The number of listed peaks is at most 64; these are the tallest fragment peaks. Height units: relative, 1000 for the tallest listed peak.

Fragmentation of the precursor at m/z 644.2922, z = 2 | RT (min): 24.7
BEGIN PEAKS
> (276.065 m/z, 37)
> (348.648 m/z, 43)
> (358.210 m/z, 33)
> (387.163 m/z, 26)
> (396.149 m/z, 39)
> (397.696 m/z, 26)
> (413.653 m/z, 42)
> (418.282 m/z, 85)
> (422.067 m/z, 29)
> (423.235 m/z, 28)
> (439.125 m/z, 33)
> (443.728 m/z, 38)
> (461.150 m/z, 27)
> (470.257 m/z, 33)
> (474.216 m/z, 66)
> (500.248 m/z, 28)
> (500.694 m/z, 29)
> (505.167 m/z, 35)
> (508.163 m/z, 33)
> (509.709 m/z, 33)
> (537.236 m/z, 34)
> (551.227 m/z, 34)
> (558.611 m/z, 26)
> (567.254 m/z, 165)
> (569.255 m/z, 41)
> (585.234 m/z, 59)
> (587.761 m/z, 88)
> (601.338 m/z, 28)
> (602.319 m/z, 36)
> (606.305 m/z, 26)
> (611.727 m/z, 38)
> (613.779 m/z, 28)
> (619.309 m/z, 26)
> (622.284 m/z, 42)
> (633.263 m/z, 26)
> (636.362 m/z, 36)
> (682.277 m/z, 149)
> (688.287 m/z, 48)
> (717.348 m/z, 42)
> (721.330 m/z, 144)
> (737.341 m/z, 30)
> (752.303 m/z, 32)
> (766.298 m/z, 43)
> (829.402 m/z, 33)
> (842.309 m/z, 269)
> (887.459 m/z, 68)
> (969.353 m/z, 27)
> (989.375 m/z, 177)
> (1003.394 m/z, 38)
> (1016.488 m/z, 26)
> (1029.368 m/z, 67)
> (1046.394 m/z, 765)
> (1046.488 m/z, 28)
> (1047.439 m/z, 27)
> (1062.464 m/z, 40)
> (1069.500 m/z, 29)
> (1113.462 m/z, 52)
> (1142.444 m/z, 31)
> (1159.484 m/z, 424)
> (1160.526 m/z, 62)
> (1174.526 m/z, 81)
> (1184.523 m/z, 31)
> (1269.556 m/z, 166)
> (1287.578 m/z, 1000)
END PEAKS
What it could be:
* KLGFC(cam)DYNDR [99%]
PTMs: carbamidomethylation on C5; Chemical formula: C55H82N16O18S; Calculated mass: 1286.5714 Da; Precursor error: -1.2 ppm; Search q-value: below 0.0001; Precursor neutral mass: 1286.570 Da; Order not shown by the fragments: Y7-D9
Matched peaks: 276.065 internal C(cam)D, 387.163 y(3)-NH3, 439.125 internal C(cam)DY, 508.163 internal DYND, 567.254 y(4), 606.305 b(5), 682.277 y(5), 721.330 b(6), 842.309 y(6), 989.375 y(7), 1029.368 y(8)-NH3, 1046.394 y(8), 1113.462 b(9), 1142.444 y(9)-NH3, 1159.484 y(9), 1287.578 parent

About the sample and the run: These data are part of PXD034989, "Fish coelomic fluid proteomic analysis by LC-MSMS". Proteins were proteolysed with trypsin. For these measurements the instrument was timsTOF Pro.